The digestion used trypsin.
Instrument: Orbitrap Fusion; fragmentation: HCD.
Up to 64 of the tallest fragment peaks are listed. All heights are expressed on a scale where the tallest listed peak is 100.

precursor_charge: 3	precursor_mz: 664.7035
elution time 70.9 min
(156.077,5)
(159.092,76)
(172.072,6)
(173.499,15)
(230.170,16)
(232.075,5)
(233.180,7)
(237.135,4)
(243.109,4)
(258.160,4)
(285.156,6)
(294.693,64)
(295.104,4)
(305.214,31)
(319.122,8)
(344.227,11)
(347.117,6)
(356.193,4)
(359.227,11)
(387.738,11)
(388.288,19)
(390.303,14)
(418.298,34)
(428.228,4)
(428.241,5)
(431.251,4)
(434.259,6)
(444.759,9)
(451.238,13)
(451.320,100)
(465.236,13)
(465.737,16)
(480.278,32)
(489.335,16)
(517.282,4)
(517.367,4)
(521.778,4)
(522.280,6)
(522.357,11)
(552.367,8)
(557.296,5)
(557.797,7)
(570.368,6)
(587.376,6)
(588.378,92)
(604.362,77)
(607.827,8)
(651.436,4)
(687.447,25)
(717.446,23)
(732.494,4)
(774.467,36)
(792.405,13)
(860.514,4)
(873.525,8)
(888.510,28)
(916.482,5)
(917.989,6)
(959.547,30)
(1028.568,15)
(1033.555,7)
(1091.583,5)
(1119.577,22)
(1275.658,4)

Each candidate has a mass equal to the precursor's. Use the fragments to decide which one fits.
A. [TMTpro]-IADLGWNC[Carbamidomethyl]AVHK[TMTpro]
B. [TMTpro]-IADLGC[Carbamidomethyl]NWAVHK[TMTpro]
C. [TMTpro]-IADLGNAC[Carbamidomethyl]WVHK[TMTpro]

Option C. Matched b and y ions per candidate: 11 for A, 11 for B and 17 for C.

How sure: very high
Peak labels: 451.320 (y1); 588.378 (y2); 604.362 (b3); 159.092 (immonium W); 294.693 (y2++); 774.467 (b5); 418.298 (b1); 305.214 (cleaved tag); 959.547 (b7); 888.510 (b6); 687.447 (y3); 717.446 (b4); 1119.577 (b8); 489.335 (b2); 390.303 (a1); 344.227 (y3++); 873.525 (y4); 319.122 (internal C[Carbamidomethyl]W-CO); 1033.555 (y5); 172.072 (internal GN); 347.117 (internal C[Carbamidomethyl]W); 570.368 (y2-H2O); 285.156 (internal LGN); 232.075 (internal AC[Carbamidomethyl]); 1091.583 (a8); 517.282 (y5++); 860.514 (a6); 356.193 (internal LGNA); 1275.658 (y8); 243.109 (internal GNA); 237.135 (internal VH)